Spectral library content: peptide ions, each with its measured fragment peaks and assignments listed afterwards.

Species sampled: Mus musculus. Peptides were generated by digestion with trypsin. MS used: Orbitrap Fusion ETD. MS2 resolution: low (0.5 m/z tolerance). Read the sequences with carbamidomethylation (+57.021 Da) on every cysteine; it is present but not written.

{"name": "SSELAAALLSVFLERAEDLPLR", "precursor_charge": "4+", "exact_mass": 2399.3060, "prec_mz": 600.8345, "mz": [428.67, 466.30, 498.32, 513.00, 530.16, 549.85, 553.54, 559.14, 560.96, 563.41, 572.36, 575.29, 577.43, 580.90, 582.42, 583.54, 584.59, 585.42, 586.74, 587.83, 588.91, 590.21, 591.13, 592.20, 625.99, 632.44, 646.17, 647.32, 649.24, 656.28, 657.45, 662.20, 671.38, 672.38, 676.76, 680.05, 681.03, 694.19, 696.27, 697.47, 702.89, 704.32, 707.41, 714.44, 718.08, 719.55, 720.51, 725.48, 729.65, 730.43, 734.49, 737.40, 742.59, 743.41, 744.25, 773.03, 774.04, 785.57, 786.45, 793.21, 794.17, 795.00, 813.21, 822.04], "I": [15, 16, 16, 63, 37, 35, 19, 21, 16, 16, 21, 22, 18, 16, 15, 21, 17, 17, 22, 17, 39, 28, 25, 47, 16, 19, 20, 24, 21, 15, 29, 20, 18, 18, 16, 100, 42, 17, 17, 16, 16, 22, 21, 23, 20, 19, 16, 19, 36, 24, 19, 21, 28, 47, 16, 72, 18, 16, 17, 26, 26, 21, 20, 29], "annotation": ["", "", "y4", "b11-H2O^2+", "", "y9^2+", "", "b6", "", "", "", "", "", "", "", "", "", "", "", "", "", "", "", "", "", "", "", "", "", "", "", "", "", "", "", "y11^2+", "", "", "", "", "", "", "", "", "", "", "", "", "y12^2+", "", "", "", "", "b8", "b8 M+1", "y13^2+", "", "", "", "", "", "", "", ""]}
Confidence: near certain